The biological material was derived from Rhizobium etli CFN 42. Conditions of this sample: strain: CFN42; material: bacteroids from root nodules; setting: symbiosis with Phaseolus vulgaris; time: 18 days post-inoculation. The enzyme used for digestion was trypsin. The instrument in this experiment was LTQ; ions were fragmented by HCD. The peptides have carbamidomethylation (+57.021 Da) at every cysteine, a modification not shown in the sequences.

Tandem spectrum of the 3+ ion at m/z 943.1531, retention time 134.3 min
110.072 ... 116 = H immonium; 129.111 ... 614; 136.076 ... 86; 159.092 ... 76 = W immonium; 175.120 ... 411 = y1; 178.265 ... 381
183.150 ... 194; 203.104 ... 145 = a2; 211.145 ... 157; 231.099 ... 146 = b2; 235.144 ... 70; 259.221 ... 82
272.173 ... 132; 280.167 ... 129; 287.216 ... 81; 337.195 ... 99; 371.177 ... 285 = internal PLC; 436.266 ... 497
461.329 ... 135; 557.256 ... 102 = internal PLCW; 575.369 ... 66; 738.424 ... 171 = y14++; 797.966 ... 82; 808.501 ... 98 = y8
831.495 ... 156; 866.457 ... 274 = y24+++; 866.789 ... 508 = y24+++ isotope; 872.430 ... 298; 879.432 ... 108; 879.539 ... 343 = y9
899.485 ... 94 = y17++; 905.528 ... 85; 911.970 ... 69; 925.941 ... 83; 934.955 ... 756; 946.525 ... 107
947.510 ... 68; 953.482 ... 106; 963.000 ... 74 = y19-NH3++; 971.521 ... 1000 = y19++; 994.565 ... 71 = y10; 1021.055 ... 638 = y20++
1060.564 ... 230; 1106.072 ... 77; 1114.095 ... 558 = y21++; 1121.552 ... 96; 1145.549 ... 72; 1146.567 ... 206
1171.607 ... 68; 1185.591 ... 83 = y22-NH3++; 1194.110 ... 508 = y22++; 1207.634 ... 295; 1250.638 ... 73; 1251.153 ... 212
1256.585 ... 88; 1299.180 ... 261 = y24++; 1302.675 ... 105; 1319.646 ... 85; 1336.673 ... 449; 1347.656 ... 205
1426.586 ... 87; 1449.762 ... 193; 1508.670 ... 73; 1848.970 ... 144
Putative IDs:
#1 TEPLCWVGSANHPIRDDAPVPLAVGR | 0.90
Molecular formula: C124H195N37O37S
Monoisotopic mass: 2826.4235 Da
Precursor error: +4.9 ppm
Intensity explained: 45%
Cleavages seen: 11 of 25
Taxon: Rhizobium etli
Order not fixed by the main ion series: T1-E2, P3-L4, G8-S9, A10-H12, P13-D16, P19-G25